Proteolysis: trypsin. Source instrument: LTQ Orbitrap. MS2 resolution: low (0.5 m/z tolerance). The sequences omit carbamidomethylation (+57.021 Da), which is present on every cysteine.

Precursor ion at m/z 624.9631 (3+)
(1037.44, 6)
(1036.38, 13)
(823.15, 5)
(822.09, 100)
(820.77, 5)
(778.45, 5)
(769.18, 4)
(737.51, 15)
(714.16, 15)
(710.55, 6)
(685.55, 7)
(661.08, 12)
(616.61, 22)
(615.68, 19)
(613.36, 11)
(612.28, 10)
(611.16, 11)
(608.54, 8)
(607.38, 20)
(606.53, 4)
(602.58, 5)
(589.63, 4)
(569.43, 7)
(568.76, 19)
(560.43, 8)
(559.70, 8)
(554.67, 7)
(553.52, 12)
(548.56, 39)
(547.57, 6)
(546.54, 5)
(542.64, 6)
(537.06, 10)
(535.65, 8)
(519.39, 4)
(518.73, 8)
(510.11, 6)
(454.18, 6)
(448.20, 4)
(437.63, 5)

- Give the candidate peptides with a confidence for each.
  TESEGHCPTHIAVLCR(+6)
Confidence: 99%

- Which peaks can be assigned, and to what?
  [(454.18, "y3+"), (537.06, "y9++"), (548.56, "y14+++"), (553.52, "y4+"), (568.76, "b10++"), (607.38, "y5-NH3+"), (608.54, "y5-NH3+ isotope"), (613.36, "a6+"), (616.61, "b11-H2O++ or y10++"), (661.08, "b12++"), (685.55, "y11++"), (710.55, "b13++"), (714.16, "y12++"), (737.51, "y6+"), (778.45, "y13++"), (822.09, "y14++")]

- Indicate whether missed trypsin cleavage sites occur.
  It has none.

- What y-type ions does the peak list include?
  y3, y4, y6, y9, y11, y12, y13 and y14.